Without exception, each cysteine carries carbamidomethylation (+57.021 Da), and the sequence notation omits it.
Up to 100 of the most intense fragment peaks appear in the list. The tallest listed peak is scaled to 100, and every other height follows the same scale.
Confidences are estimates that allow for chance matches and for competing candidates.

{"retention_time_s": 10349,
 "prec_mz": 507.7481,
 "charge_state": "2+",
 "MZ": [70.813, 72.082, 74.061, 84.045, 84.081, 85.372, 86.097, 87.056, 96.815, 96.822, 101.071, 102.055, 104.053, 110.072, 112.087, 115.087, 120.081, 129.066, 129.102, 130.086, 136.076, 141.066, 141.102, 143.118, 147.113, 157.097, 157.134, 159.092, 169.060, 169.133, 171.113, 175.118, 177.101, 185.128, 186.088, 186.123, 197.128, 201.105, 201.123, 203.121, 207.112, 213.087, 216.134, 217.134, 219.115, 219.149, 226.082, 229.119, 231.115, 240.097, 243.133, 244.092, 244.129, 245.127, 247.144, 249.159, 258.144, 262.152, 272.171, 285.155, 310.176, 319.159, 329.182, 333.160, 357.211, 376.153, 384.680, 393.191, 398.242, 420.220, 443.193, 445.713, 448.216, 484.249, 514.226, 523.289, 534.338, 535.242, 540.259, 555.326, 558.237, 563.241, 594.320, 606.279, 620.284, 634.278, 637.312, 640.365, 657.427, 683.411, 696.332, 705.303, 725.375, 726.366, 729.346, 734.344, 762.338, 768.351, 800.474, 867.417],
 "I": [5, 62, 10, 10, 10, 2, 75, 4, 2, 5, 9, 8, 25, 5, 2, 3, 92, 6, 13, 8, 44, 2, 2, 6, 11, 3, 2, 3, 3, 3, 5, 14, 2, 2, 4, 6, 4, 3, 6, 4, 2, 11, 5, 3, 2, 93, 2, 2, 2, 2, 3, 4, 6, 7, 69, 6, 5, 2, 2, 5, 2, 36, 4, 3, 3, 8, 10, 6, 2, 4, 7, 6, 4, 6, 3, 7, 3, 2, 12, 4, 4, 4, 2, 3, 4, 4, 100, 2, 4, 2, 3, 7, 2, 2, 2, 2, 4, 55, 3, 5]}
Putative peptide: FVMPFMSR (99%)
Elemental formula: C47H71N11O10S2
Precursor mass error: -1.0 ppm
Matched intensity: 56%
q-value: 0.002
Termini: one end was not made by the enzyme
Order not shown by the fragments: none
Assignments: V immonium (72.082); M immonium (104.053); R-17 immonium (112.087); F immonium (120.081); y1 (175.118); internal VM-28 (203.121); a2 (219.149); internal VM (231.115); y2-17 (245.127); b2 (247.144); y2 (262.152); y5^2 (319.159); y6^2 (384.680); y3 (393.191); y4 (540.259); y5-17 (620.284); y5 (637.312); y6 (768.351); y7 (867.417)

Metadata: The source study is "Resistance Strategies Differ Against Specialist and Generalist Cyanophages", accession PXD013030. The sample: organism: Synechococcus; treatment: uninfected. The protein sample was treated with trypsin for digestion. Mass spectrometer: Q Exactive. Fragmentation method: HCD.